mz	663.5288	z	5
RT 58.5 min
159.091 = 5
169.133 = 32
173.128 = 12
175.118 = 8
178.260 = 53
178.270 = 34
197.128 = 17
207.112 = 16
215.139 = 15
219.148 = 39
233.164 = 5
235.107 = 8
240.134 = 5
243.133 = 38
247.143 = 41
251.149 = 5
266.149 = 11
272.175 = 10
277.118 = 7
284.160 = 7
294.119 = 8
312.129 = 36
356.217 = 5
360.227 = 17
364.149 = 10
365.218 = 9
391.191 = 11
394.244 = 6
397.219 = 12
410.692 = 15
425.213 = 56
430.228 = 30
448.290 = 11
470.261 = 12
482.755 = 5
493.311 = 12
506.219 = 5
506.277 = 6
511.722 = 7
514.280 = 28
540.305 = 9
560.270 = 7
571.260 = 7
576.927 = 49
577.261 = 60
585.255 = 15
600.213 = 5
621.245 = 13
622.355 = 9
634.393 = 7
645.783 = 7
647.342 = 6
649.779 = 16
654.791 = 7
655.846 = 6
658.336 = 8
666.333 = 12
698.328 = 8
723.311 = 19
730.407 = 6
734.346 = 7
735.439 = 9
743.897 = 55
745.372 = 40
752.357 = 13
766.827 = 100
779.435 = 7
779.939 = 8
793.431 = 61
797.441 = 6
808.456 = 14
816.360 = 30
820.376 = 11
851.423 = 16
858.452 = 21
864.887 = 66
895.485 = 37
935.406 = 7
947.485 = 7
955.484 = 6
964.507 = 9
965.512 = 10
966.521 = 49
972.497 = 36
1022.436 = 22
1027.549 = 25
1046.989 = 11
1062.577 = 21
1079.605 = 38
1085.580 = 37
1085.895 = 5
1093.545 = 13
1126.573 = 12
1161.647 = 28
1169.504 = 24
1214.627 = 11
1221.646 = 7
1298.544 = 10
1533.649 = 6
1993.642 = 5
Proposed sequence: SSHLPTEVIEKPPAVPVSFEFSDAKDDSER, 99%
PTMs: none
Molecular formula: C146H225N37O51
Monoisotopic mass: 3312.6150 Da
Error: -2.2 ppm
Share of listed intensity explained: 47%
Bond coverage: 21 of 29
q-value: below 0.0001
From protein: Microtubule associated protein 1B (MAP1B, A0A096NBM8)
Location: 1461-1490
Observed mass: 3312.608 Da
Peak assignments: 766.827 y13^2 | 864.887 y15^2 | 793.431 b15^2 | 577.261 y15^3 iso1 | 425.213 b4 | 743.897 b14^2 | 576.927 y15^3 | 312.129 b3 | 816.360 y14^2 | 1169.504 y10 | 1022.436 y9 | 723.311 y12^2 | 649.779 y11^2 | 851.423 b8 | 585.255 y10^2 | 410.692 y7^2 | 621.245 y5 | 1093.545 b10 | 752.357 b7 | 397.219 a4 | 266.149 int(PPA) | 820.376 y7 | 391.191 y3 | 1046.989 y19^2 | 1298.544 y11 | 965.512 b9 iso1 | 364.149 int(SFE) | 540.305 int(PTEVI) | 365.218 int(PPAV) | 964.507 b9 | 698.328 y19^3 | 294.119 b3-18 | 175.118 y1 | 734.346 b7-18 | 511.722 y9^2 | 284.160 int(PVS) | 935.406 y8 | 1221.646 b11 | 560.270 int(PVSFE) | 394.244 int(KPPA) | 482.755 b9^2 | 506.219 y4
Likely co-fragmented peptide: IEINLSDIPEGK/2 at m/z 664.36, with 243.133 b2 | 356.217 b3 | 430.228 y4 | 470.261 b4 | 658.336 y6 | 745.372 y7 | 858.452 y8 | 972.497 y9 | 1085.580 y10 | 1214.627 y11

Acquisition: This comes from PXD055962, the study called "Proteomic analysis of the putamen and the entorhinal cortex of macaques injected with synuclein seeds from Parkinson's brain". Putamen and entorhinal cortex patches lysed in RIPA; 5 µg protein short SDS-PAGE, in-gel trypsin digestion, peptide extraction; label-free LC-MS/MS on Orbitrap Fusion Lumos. Sample details: organism: Papio (baboon). The protease used was trypsin. MS/MS on Orbitrap Fusion Lumos, fragmentation by HCD.